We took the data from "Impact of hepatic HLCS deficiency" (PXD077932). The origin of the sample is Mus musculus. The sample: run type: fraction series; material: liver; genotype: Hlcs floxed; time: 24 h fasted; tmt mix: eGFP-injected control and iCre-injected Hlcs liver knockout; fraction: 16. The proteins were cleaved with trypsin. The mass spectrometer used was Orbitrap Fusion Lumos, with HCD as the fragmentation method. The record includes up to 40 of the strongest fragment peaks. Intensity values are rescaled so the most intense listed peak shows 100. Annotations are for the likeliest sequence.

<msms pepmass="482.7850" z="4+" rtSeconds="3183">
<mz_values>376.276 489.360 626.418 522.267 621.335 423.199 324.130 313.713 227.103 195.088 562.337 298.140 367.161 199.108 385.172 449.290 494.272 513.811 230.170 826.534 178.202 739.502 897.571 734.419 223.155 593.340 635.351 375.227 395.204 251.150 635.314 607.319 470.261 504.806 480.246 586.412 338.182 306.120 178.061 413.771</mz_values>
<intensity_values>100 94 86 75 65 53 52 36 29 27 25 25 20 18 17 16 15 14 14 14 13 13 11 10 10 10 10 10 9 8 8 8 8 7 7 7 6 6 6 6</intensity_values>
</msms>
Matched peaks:
195.088 → b2
199.108 → int. PE-CO
223.155 → int. IH-CO
227.103 → int. PE
230.170 → intact tag
251.150 → int. IH
298.140 → int. APE
306.120 → b3-H2O
313.713 → y3^2
324.130 → b3
338.182 → int. SIH
375.227 → y8^3
376.276 → y1
385.172 → int. PEAS
395.204 → a4
413.771 → y5^2
423.199 → b4
449.290 → y6^2
489.360 → y2
494.272 → a5
504.806 → y7-H2O^2
513.811 → y7^2
522.267 → b5
562.337 → y8^2
593.340 → a6
621.335 → b6
626.418 → y3
635.314 → int. PEASIH
734.419 → b7
739.502 → y4
826.534 → y5
897.571 → y6
Rank 1: GHEVVVIAPEASIHIK[TMT6plex] [99%]
Chemical formula: C85[13C]4H147N22[15N]O24
Calculated mass: 1927.1094 Da
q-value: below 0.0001
Neutral mass: 1927.111 Da